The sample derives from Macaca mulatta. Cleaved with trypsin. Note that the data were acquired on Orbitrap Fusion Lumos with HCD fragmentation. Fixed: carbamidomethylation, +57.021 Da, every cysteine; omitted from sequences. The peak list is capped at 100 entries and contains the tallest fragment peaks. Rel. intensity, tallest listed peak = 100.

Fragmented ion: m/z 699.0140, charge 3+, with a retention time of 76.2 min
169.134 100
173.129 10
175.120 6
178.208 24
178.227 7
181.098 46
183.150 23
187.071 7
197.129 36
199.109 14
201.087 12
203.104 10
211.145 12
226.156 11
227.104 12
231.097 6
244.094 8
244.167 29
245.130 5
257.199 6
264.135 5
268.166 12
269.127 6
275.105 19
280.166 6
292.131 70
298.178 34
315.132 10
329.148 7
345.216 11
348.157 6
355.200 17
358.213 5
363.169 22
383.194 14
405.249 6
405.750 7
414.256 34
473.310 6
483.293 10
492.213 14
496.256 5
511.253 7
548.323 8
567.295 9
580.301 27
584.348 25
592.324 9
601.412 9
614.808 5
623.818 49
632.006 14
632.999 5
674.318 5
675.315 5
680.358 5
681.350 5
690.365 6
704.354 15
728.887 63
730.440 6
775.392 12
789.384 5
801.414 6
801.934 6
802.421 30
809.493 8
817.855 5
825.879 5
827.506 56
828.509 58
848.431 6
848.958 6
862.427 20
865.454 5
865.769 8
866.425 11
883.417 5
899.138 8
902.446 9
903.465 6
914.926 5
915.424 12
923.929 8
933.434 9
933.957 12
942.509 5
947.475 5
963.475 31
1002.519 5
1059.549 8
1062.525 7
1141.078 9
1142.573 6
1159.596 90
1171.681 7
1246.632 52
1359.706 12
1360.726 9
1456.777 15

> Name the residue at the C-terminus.
Arginine, symbol R.

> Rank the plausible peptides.
YQAEFPISPVTSAHAGTYR
Confidence: 0.99

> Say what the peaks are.
175.12 -> y(1) | 264.14 -> a(2) | 275.11 -> b(2)-NH3 | 280.17 -> internal PIS-H2O | 292.13 -> b(2) | 298.18 -> internal PIS | 329.15 -> internal QAE | 348.16 -> internal AEF | 358.21 -> internal FPI | 363.17 -> b(3) | 492.21 -> b(4) | 496.26 -> y(4) | 567.30 -> y(5) | 580.30 -> y(11)++ | 614.81 -> y(12)-H2O++ | 623.82 -> y(12)++ | 680.36 -> y(13)++ | 704.35 -> y(6) | 728.89 -> y(14)++ | 775.39 -> y(7) | 802.42 -> y(15)++ | 862.43 -> y(8) | 963.48 -> y(9) | 1142.57 -> y(11)-NH3 | 1159.60 -> y(11) | 1246.63 -> y(12) | 1359.71 -> y(13) | 1456.78 -> y(14)

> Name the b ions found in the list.
b2, b3 and b4.

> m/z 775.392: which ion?
The ion at m/z 775.392 is y(7), corresponding to the last 7 residues (AHAGTYR), charge 1+.

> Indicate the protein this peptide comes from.
Leukocyte immunoglobulin like receptor A3 (LILRA4, A0A5F8AHR3), residues 461 to 479 (shared; other genes: 1).

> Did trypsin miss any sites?
None present.